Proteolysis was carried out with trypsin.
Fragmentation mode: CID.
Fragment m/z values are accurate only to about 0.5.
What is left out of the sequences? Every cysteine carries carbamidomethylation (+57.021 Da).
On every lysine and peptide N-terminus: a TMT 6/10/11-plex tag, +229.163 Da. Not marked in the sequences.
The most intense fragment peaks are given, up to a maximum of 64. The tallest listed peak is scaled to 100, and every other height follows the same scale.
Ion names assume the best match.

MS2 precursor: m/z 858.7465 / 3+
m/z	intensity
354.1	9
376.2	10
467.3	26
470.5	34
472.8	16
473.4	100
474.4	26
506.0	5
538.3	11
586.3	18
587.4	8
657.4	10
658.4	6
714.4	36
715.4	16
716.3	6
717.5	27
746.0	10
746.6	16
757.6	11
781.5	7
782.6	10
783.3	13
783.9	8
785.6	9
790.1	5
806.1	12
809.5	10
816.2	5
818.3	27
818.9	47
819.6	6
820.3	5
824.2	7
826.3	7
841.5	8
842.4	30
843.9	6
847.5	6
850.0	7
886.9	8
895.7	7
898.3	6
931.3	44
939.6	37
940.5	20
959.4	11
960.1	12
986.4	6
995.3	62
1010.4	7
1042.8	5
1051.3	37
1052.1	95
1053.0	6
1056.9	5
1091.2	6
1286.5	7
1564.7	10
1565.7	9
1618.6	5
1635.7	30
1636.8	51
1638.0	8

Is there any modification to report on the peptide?
No, none to report.

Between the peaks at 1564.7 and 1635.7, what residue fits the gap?
Gap 71.0: alanine (A), residue mass 71.0.

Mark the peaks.
y1	376.2
y2	473.4
y3	586.3
y4	657.4
y5	714.4
y6	785.6
y7	842.4
y8	939.6
y8^2	470.5
y9^2	506.0
b5	790.1
b9	1286.5
b10^2	717.5
b11	1564.7
b11^2	782.6
b12	1635.7
b12^2	818.3
b14^2	895.7
b15^2	931.3
b16^2	959.4
b17^2	995.3
b18^2	1051.3
b12-NH3	1618.6
b12-H2O^2	809.5
b19-H2O^2	1091.2
y2+i	474.4
y3+i	587.4
y5+i	715.4
y8+i	940.5
b11+i	1565.7

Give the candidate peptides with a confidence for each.
- DNDSESDYMFMAPGAGAIPK (0.99)

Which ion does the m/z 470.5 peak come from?
m/z 470.5 is identified as y8^2, representing the last 8 residues (PGAGAIPK), charge 2+.

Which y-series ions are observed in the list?
y1, y2, y3, y4, y5, y6, y7, y8 and y9.

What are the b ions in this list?
b5, b9, b10, b11, b12, b14, b15, b16, b17 and b18.

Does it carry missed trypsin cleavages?
None present.